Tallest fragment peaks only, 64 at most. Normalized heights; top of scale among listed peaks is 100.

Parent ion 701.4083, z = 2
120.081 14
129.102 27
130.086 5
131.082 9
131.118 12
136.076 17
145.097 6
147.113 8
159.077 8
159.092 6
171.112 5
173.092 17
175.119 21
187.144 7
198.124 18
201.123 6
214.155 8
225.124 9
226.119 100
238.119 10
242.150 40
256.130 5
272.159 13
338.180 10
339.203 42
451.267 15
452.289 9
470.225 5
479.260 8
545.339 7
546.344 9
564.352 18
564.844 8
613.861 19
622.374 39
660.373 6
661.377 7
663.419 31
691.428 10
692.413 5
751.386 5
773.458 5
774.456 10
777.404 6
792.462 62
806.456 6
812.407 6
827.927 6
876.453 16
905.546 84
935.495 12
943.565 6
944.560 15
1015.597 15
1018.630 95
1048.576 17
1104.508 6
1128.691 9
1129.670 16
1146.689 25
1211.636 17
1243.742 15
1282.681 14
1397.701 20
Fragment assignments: PQ internal = 226.119 | y8 = 1018.630 | y7 = 905.546 | y6 = 792.462 | PQL internal = 339.203 | QL internal = 242.150 | y10++ = 622.374 | y5 = 663.419 | y9 = 1146.689 | y1 = 175.119 | y10-NH3++ = 613.861 | PQ-CO internal = 198.124 | y4 = 564.352 | imm(Y) = 136.076 | y9-NH3 = 1129.670 | y10 = 1243.742 | y3 = 451.267 | y2 = 338.180 | y6-H2O = 774.456 | b3-H2O = 238.119 | PQLL internal = 452.289 | a2 = 131.082 | y4-H2O = 546.344 | b5-H2O = 479.260 | QL-CO internal = 214.155 | b2 = 159.077 | y9-H2O++ = 564.844 | b3 = 256.130
Best candidate: GTPQLLEVILYR, probability 0.99
Modified residues: none | Molecular formula: C65H108N16O18 | Matched intensity: 68% | Backbone bonds with an ion: 10 of 11 | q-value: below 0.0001 | Protein's organism: Dicentrarchus labrax

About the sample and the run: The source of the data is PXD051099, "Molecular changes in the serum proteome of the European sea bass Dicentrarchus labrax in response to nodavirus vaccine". Sample species: Dicentrarchus labrax. Experimental condition: material: blood serum. Protease for the digest: trypsin. Which instrument? Orbitrap Exploris 480.